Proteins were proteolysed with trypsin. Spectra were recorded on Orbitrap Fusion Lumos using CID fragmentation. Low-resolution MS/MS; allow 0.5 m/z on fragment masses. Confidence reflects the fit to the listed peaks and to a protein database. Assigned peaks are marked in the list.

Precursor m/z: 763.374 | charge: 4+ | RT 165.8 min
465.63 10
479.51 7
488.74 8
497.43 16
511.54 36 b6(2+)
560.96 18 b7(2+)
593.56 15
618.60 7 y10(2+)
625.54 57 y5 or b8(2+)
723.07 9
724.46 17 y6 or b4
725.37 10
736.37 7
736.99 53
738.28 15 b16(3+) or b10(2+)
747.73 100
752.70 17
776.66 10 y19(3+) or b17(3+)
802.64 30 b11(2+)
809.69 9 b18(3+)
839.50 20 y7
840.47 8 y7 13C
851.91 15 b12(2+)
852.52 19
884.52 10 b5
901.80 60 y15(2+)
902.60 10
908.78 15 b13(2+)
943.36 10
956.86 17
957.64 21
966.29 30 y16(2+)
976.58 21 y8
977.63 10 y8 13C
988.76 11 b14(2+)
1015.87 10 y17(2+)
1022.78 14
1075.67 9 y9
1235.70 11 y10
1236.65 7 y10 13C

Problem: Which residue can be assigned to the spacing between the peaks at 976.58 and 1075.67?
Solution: Spacing 99.09 -> valine (V), residue mass 99.07.

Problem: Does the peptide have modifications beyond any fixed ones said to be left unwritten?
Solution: Yes, the peptide bears a TMT 6/10/11-plex tag on the N-terminus, oxidation on M3, carbamidomethylation on C5 and carbamidomethylation on C14.

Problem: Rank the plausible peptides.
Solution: [+229.1629]-ISM[+15.9949]FC[+57.0215]HVEPEQVIC[+57.0215]VHDVSSIYR
Probability: 99%